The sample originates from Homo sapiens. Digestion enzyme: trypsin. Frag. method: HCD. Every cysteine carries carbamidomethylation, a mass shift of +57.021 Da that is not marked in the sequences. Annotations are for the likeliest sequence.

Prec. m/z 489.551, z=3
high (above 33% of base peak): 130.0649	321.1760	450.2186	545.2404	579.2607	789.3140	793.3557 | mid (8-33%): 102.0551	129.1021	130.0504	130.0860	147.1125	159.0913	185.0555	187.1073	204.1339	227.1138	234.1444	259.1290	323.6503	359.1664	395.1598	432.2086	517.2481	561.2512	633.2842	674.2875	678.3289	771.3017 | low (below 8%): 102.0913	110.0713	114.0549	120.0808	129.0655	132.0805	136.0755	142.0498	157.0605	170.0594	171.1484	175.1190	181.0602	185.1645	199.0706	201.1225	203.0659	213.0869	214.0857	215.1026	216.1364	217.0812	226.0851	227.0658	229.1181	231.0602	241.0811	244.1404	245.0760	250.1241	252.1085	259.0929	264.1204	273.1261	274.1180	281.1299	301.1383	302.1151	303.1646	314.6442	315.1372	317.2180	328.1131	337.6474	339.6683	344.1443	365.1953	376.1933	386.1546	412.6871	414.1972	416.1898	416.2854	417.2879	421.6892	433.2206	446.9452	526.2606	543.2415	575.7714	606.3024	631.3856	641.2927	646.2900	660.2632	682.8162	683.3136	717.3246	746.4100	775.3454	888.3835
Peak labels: 147.1125: y1, 234.1444: y2, 321.1760: y3, 450.2186: y4, 579.2607: y5, 678.3289: y6, 339.6683: y6++, 793.3557: y7, 244.1404: b2, 359.1664: b3, 545.2404: b4, 273.1261: b4++, 674.2875: b5, 337.6474: b5++, 789.3140: b6, 395.1598: b6++, 888.3835: b7, 129.1021: y1-H2O, 130.0860: y1-NH3, 216.1364: y2-H2O, 303.1646: y3-H2O, 432.2086: y4-H2O, 561.2512: y5-H2O, 281.1299: y5-H2O++, 775.3454: y7-H2O, 227.1138: b2-NH3, 264.1204: b4-H2O++, 771.3017: b6-H2O, 386.1546: b6-H2O++, 517.2481: a4, 646.2900: a5, 187.1073: int DV-CO, 199.0706: int ES-H2O, 201.1225: int VE-CO, 215.1026: int DV, 217.0812: int ES, 227.0658: int ED-H2O, 229.1181: int VE, 241.0811: int EE-H2O, 245.0760: int ED, 259.0929: int EE, 274.1180: int DW-CO, 302.1151: int DW, 344.1443: int EDV, 102.0551: E immonium, 159.0913: W immonium
Shortlist:
#1 SRDWEDVEESSK: 0.99
Mods: none
Molecular formula: C60H91N17O26
Theoretical neutral mass: 1465.6321 Da
Share of listed intensity explained: 71%
Bonds covered: 10 of 11
Measured neutral mass: 1465.631 Da
Order not shown by the fragments: S1-R2